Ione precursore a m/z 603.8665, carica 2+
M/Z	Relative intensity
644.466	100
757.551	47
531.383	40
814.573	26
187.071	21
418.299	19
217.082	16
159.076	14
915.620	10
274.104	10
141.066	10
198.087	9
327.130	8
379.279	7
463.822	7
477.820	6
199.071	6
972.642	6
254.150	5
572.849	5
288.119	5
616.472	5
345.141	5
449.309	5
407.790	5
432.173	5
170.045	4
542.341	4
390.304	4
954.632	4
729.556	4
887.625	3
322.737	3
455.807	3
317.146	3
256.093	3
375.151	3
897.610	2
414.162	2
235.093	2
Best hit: (+304.21)-LLLLGTGES [0.99]
Modified residues: a TMTpro tag on the N-terminus
Molecular formula: C48[13C]7H96N10[15N]2O17
Cleavages seen: 7 of 8
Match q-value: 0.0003
Observed mass: 1205.718 Da
Identified fragments:
m/z 141.066: internal GT-H2O
m/z 159.076: internal GT
m/z 187.071: internal GE
m/z 217.082: y2-H2O
m/z 235.093: y2
m/z 274.104: y3-H2O
m/z 288.119: internal TGE
m/z 345.141: internal GTGE
m/z 375.151: y4-H2O
m/z 390.304: a1
m/z 418.299: b1
m/z 432.173: y5-H2O
m/z 531.383: b2
m/z 616.472: a3
m/z 644.466: b3
m/z 729.556: a4
m/z 757.551: b4
m/z 814.573: b5
m/z 887.625: a6
m/z 897.610: b6-H2O
m/z 915.620: b6
m/z 954.632: b7-H2O
m/z 972.642: b7

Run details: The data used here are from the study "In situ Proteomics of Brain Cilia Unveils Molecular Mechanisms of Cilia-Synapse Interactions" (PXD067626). The sample is from Mus musculus. Conditions of this sample: extract: streptavidin-enriched biotinylated proteins; fraction: fraction 7. The protease here was trypsin. The data were collected using HCD fragmentation.